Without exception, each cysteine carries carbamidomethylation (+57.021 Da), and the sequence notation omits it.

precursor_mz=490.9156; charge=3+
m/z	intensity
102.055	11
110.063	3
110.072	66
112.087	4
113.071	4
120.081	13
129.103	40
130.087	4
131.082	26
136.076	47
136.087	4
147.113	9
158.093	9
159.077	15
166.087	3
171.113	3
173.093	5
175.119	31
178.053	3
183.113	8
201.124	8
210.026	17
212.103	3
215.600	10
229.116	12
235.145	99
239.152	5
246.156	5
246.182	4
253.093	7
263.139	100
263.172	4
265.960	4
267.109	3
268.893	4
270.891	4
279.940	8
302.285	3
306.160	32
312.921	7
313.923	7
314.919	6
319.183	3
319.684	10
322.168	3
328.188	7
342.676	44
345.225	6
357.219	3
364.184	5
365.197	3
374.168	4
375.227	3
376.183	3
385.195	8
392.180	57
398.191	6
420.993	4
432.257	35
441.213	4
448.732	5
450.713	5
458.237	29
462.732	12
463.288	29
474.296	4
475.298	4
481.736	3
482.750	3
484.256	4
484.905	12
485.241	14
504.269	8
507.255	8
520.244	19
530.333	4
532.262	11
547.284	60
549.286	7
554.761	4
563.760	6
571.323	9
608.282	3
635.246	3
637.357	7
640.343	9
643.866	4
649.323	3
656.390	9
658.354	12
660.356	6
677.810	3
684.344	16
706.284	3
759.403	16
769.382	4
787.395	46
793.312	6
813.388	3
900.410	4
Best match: VRSDISEHDSVAR - 0.99
Mods: none | Share of listed intensity explained: 40% | Backbone bonds with an ion: 10 of 12 | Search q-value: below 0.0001 | Protein: Mercuric reductase (Esi_0006_0185, D8LQL6) | Species: Ectocarpus siliculosus | Stretches of unproven order: V1-R2, S3-D4
Fragment annotation:
mz,ion
102.055,imm(E)
110.072,imm(H)
112.087,imm(R-17)
158.093,y1-17
175.119,y1
239.152,b2-17
246.156,y2
342.676,y6^2+
345.225,y3
385.195,b7-18^2+
398.191,y7-18^2+
432.257,y4
441.213,b4-17
450.713,y8^2+
458.237,b4
462.732,b8^2+
485.241,p-17^3+
507.255,y9^2+
520.244,b9^2+
547.284,y5
554.761,b10-18^2+
563.760,b10^2+
571.323,b5
608.282,y11^2+
640.343,b6-18
658.354,b6
684.344,y6
759.403,a7
769.382,b7-18
787.395,b7
813.388,y7
900.410,y8

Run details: Organism: Ectocarpus siliculosus. Sample details: strain: Ec32; material: histones from isolated nuclei; extract: acid-extracted histones, SDS-PAGE gel band, protease digest. The proteins underwent trypsin digestion. Fragment spectra were generated by HCD and measured on Q Exactive HF-X.